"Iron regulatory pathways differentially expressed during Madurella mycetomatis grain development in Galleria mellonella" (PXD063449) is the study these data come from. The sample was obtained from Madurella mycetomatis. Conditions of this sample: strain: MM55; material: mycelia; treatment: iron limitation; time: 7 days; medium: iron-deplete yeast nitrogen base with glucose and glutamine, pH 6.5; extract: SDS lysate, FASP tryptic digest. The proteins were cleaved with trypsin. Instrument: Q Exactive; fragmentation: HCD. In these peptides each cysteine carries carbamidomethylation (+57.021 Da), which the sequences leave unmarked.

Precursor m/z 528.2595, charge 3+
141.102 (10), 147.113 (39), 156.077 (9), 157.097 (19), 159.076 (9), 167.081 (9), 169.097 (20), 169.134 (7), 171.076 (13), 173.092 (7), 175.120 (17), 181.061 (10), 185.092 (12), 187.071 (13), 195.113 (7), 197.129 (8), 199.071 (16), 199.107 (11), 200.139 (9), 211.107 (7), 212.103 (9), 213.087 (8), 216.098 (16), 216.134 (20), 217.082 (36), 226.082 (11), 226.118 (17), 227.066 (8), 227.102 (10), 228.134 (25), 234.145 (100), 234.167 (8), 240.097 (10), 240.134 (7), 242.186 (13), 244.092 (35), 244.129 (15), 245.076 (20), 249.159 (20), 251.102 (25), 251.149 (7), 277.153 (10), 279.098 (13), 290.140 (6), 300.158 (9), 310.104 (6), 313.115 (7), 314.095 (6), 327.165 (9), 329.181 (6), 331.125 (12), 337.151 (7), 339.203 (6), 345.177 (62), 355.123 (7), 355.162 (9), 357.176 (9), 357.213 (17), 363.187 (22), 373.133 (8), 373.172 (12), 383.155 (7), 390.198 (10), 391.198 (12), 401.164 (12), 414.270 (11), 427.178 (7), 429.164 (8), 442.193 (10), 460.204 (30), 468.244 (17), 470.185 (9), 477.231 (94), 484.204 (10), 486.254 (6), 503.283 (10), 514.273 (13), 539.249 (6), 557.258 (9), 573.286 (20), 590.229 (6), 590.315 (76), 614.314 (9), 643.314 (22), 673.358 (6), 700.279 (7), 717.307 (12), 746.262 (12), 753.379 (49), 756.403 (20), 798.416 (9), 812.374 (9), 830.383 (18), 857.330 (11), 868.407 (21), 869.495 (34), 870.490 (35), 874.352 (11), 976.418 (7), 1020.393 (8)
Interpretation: LKDEQTDYLNESK, 99%
PTMs: none | Elemental formula: C67H107N17O27 | Error: +2.8 ppm | Cleavages seen: 11 of 12 | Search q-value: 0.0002 | Precursor neutral mass: 1581.757 Da | Cleavage: one end was not made by the enzyme | Order not fixed by the main ion series: L1-K2
Annotated peaks: 147.113: y(1) | 173.092: y(3)-H2O++ | 199.071: internal TD-H2O | 200.139: internal LN-CO | 216.098: internal NE-CO | 216.134: y(2)-H2O | 217.082: internal TD | 226.082: internal NE-H2O | 227.066: internal DE-H2O | 228.134: internal LN | 234.145: y(2) | 242.186: b(2) | 244.092: internal NE | 244.129: internal KD | 245.076: internal DE | 249.159: internal YL-CO | 251.102: internal DY-CO | 277.153: internal YL | 279.098: internal DY | 313.115: internal NES-H2O | 331.125: internal NES | 339.203: b(3)-H2O | 345.177: y(3)-H2O | 355.123: internal DEQ-H2O | 355.162: internal KDE-H2O | 357.176: internal LNE | 357.213: b(3) | 363.187: y(3) | 373.133: internal DEQ | 373.172: internal KDE | 391.198: internal YLN | 460.204: y(4)-NH3 | 468.244: b(4)-H2O | 477.231: y(4) | 486.254: b(4) | 573.286: y(5)-NH3 | 590.315: y(5) | 614.314: b(5) | 753.379: y(6) | 812.374: b(7)-H2O | 830.383: b(7) | 868.407: y(7) | 976.418: b(8)-NH3